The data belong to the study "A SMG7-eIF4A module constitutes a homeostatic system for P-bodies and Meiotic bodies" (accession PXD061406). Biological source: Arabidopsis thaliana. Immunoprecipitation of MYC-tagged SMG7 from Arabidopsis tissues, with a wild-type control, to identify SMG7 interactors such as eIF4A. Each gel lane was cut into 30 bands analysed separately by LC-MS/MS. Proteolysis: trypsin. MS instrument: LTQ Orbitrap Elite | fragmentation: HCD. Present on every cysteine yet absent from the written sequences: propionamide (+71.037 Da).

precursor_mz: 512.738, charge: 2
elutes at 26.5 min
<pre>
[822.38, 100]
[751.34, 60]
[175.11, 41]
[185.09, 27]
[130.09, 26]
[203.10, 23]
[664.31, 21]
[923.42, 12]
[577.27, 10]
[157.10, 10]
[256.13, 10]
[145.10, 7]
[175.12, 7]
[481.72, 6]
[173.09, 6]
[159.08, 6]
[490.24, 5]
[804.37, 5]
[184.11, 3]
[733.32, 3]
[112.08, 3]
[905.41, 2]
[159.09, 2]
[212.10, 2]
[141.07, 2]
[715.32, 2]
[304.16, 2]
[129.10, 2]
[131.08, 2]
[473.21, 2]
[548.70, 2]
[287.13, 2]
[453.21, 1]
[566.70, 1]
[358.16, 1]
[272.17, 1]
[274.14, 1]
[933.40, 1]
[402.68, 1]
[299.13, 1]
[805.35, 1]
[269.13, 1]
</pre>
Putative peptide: TTASSSWER
Estimated probability: 0.99
Formula: C42H65N13O17
Bond coverage: 8 of 8
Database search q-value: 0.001
Measured neutral mass: 1023.461 Da
Order taken from the database: none
Fragment assignments: int AS-CO = 131.08 | int AS-H2O = 141.07 | int TA-CO = 145.10 | int AS = 159.08 | immonium W = 159.09 | int TA = 173.09 | a2 = 175.11 | y1 = 175.12 | b2-H2O = 185.09 | b2 = 203.10 | b3-H2O = 256.13 | b3 = 274.14 | y2-NH3 = 287.13 | y2 = 304.16 | y7-H2O(2+) = 402.68 | y8-H2O(2+) = 453.21 | y3-NH3 = 473.21 | y3 = 490.24 | y4 = 577.27 | y5 = 664.31 | y6-H2O = 733.32 | y6 = 751.34 | y7-H2O = 804.37 | y7-NH3 = 805.35 | y7 = 822.38 | y8-H2O = 905.41 | y8 = 923.42